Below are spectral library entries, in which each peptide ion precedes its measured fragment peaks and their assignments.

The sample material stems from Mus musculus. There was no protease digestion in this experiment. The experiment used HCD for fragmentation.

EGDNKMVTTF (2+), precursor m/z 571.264
103.055 / 3
104.053 / 4 <imm(M)>
120.081 / 71 <imm(F)>
129.103 / 7
130.087 / 4
139.087 / 3
141.066 / 3
157.097 / 6
159.077 / 3 <a2>
166.087 / 100 <y1>
167.082 / 3
169.061 / 8 <b2-H2O>
175.108 / 15 <TT-CO internal>
183.113 / 4
185.092 / 15 <TT-H2O internal>
187.072 / 3 <b2>
203.103 / 30 <TT internal>
221.129 / 7
226.119 / 4
231.117 / 2 <MV internal>
243.146 / 2 <NK internal>
249.124 / 14 <y2-H2O>
267.134 / 67 <y2>
284.088 / 5 <b3-H2O>
306.145 / 9
323.135 / 3
332.161 / 22
350.171 / 3 <y3-H2O>
353.110 / 4
368.182 / 4 <y3>
370.136 / 3
398.131 / 7 <b4-H2O>
411.676 / 3
415.158 / 3
415.202 / 2
420.190 / 3
429.195 / 4 <b8-H2O++>
442.249 / 2
470.714 / 8
473.254 / 2 <NKMV internal>
479.719 / 3 <b9-H2O++>
491.189 / 4
509.200 / 11
526.226 / 10 <b5-H2O>
544.251 / 7
609.263 / 8
627.274 / 4
639.256 / 9
640.240 / 4
657.267 / 26 <b6-H2O>
675.277 / 8 <b6>
680.337 / 2
693.284 / 3
728.343 / 3
739.308 / 4
740.304 / 6
756.335 / 17 <b7-H2O>
758.313 / 6
774.346 / 11 <b7>
839.372 / 10
857.383 / 8 <b8-H2O>
875.394 / 7 <b8>
940.420 / 3
958.431 / 3 <b9-H2O>
Confidence: very strong, 99%